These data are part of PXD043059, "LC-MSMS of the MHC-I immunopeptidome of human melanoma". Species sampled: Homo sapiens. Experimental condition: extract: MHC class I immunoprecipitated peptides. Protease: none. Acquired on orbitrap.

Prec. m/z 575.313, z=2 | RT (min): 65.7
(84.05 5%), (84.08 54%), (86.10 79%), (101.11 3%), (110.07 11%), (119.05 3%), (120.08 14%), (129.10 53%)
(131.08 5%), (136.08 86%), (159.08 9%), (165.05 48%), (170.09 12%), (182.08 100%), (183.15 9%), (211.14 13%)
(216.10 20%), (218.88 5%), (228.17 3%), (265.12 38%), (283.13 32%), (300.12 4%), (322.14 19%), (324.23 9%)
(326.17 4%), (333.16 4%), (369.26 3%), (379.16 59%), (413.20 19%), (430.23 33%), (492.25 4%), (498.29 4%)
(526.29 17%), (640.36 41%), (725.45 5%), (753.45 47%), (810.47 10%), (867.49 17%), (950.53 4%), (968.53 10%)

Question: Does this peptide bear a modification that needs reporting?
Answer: No, none to report.

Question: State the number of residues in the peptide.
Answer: 11 residues long.

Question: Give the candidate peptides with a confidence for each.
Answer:
1. KVSDPLIGGTY | 99%

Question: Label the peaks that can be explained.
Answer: 84.08 [imm(K-NH3)], 86.10 [imm(L/I)], 101.11 [a_1], 131.08 [int. GT-CO], 136.08 [imm(Y)], 159.08 [int. GT], 182.08 [y_1], 211.14 [b_2-NH3], 216.10 [int. GGT], 228.17 [b_2], 265.12 [y_2-H2O], 283.13 [y_2], 300.12 [int. SDP], 322.14 [y_3-H2O], 324.23 [int. PLI], 326.17 [int. DPL], 379.16 [y_4-H2O], 413.20 [b_4-NH3], 430.23 [b_4], 492.25 [y_5-H2O], 640.36 [b_6], 725.45 [a_7], 753.45 [b_7], 810.47 [b_8], 867.49 [b_9], 950.53 [b_10-H2O], 968.53 [b_10]

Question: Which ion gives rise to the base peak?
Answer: For m/z 182.08, the assignment is y_1: the last residue (Y), charge 1+.

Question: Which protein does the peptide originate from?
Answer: Acetyl-coenzyme A transporter 1 (SLC33A1, O00400), residues 438 to 448.